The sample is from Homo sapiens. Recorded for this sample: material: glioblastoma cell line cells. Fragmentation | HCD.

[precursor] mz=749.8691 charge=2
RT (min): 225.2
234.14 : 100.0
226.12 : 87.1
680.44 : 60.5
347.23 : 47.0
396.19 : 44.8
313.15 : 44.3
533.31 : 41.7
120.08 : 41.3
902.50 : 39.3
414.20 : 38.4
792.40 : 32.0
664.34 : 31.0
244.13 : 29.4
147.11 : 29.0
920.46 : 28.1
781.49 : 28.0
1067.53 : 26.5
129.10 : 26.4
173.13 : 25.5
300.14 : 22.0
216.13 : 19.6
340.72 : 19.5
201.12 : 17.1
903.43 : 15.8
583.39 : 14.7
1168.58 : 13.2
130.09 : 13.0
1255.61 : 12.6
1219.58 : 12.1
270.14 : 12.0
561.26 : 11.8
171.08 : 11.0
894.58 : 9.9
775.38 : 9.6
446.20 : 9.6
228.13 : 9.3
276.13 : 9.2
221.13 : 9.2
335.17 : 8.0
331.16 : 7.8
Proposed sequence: [+43.0058]-SLSTFQQMWISK, 0.99
Molecular formula: C67H103N17O20S | Theoretical neutral mass: 1497.7286 Da | Intensity explained: 71% | Residues whose order the peaks leave open: S1-L2
Peak labels:
ion	m/z
imm F	120.08
y1-H2O	129.10
y1-NH3	130.09
y1	147.11
internal-LS-CO	173.13
internal-LS	201.12
a2	216.13
b2-H2O	226.12
y2	234.14
b2	244.13
internal-FQ	276.13
b3-H2O	313.15
b3	331.16
y3	347.23
b4-H2O	414.20
y4	533.31
b5-H2O	561.26
y5	664.34
y6-NH3	775.38
y6	792.40
y7-NH3	903.43
y7	920.46
y8	1067.53
y9	1168.58
y10	1255.61